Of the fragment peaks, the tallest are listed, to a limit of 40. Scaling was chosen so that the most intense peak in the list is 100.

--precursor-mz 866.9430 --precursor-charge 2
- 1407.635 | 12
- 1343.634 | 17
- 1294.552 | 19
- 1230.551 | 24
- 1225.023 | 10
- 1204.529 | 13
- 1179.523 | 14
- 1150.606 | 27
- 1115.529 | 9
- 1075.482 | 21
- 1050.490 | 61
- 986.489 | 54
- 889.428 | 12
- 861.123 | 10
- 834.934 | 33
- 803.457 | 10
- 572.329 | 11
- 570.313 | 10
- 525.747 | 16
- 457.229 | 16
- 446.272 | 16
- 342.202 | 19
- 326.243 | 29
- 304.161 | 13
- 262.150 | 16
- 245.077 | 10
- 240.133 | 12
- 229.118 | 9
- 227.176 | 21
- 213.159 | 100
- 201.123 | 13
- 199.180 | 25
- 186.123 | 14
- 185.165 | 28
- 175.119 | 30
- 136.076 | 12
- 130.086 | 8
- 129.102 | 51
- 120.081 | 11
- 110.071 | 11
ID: VLILDEPTSGM[+15.9949]DAISR
ID confidence: almost certain, 99%
Modifications: oxidation on M11; Formula: C73H125N19O27S; Precursor error: +0.1 ppm; Share of listed intensity explained: 64%; Backbone bonds with an ion: 8 of 15; Source protein: Phospholipid-transporting ATPase ABCA3 (ABCA3, Q99758); Protein's organism: Homo sapiens; Order not shown by the fragments: V1-L2, P7-D12, A13-I14
Ions assigned:
- 1407.635 | 12 y13
- 1343.634 | 17 y13-CH4SO
- 1294.552 | 19 y12
- 1230.551 | 24 y12-CH4SO
- 1225.023 | 10 unassigned
- 1204.529 | 13 unassigned
- 1179.523 | 14 y11
- 1150.606 | 27 unassigned
- 1115.529 | 9 y11-CH4SO
- 1075.482 | 21 unassigned
- 1050.490 | 61 y10
- 986.489 | 54 y10-CH4SO
- 889.428 | 12 unassigned
- 861.123 | 10 unassigned
- 834.934 | 33 unassigned
- 803.457 | 10 unassigned
- 572.329 | 11 unassigned
- 570.313 | 10 unassigned
- 525.747 | 16 y10^2
- 457.229 | 16 unassigned
- 446.272 | 16 y4
- 342.202 | 19 int(ILD)
- 326.243 | 29 b3
- 304.161 | 13 unassigned
- 262.150 | 16 y2
- 245.077 | 10 int(DE)
- 240.133 | 12 unassigned
- 229.118 | 9 int(LD)
- 227.176 | 21 int(LI)
- 213.159 | 100 b2
- 201.123 | 13 int(IS)
- 199.180 | 25 int(LI-CO)
- 186.123 | 14 unassigned
- 185.165 | 28 a2
- 175.119 | 30 y1
- 136.076 | 12 unassigned
- 130.086 | 8 unassigned
- 129.102 | 51 unassigned
- 120.081 | 11 unassigned
- 110.071 | 11 unassigned

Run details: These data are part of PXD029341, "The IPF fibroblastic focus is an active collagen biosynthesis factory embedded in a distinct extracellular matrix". This sample is of Homo sapiens origin. Laser capture microdissection coupled proteomics of lung tissue regions from idiopathic pulmonary fibrosis (IPF) specimens: fibroblastic focus, mature scar and adjacent alveoli, compared with alveoli from non-fibrotic controls. The study asks how protein composition differs between these spatial regions. Sample conditions: material: lung tissue, laser capture microdissected; clinical group: non-fibrotic control. Digestion enzyme: trypsin. Data were collected with HCD fragmentation on Q Exactive HF.